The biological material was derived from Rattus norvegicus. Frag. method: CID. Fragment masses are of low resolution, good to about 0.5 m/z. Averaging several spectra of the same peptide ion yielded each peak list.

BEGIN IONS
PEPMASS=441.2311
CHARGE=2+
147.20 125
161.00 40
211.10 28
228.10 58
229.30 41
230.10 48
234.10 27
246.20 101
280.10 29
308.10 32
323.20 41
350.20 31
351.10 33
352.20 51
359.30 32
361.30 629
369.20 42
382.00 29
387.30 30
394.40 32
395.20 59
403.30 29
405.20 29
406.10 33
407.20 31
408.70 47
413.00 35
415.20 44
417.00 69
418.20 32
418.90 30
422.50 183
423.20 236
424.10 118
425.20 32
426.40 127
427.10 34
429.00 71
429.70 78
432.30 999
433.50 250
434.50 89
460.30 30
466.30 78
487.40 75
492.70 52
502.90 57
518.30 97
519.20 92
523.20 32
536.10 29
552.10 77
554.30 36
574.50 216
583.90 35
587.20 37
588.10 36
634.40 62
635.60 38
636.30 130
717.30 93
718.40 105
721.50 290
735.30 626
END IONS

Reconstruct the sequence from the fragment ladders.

The precursor's neutral mass is 880.448 Da, given m/z 441.2311 and charge 2+.

y ladder from the C-terminus, baseline water + proton = 19.018:
y1 147.20: +128.18 = K/Q
y2 246.20: +99.00 = V
y3 359.30: +113.10 = L/I
y4 487.40: +128.10 = K/Q
y5 574.50: +87.10 = S
y6 721.50: +147.00 = F
Whole peptide (MH+) minus the last y ion: 159.95 = a gap that may be C + G (this step gives no order)

Reading from the N-terminal end, the b series starts at a proton (1.007):
b? 308.10: +307.09 = a gap (residues unknown)
b? 395.20: +87.10 = S
b? 523.20: +128.00 = K/Q
b? 636.30: +113.10 = L/I
b? 735.30: +99.00 = V
Mass difference, last b ion to MH+ minus H2O: 128.14 = K/Q

Together the steps give [159.95 Da]FS(K/Q)LV(K/Q), with each open stretch written as its mass. L = Leu or Ile.

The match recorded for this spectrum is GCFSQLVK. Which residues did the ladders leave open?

159.95: GC, 160.031 by calculation
The whole peptide comes to 880.448 Da, against 880.448 measured.

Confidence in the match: 99%
Labelled peaks: precursor-H2O^2 (432.30), y6^2 (361.30), b7 (735.30), y6 (721.50), y5 (574.50), b6 (636.30), y1 (147.20), b7-NH3 (718.40), y2 (246.20), y4 (487.40), b4 (395.20), b5 (523.20), b3 (308.10), y3 (359.30), a3 (280.10)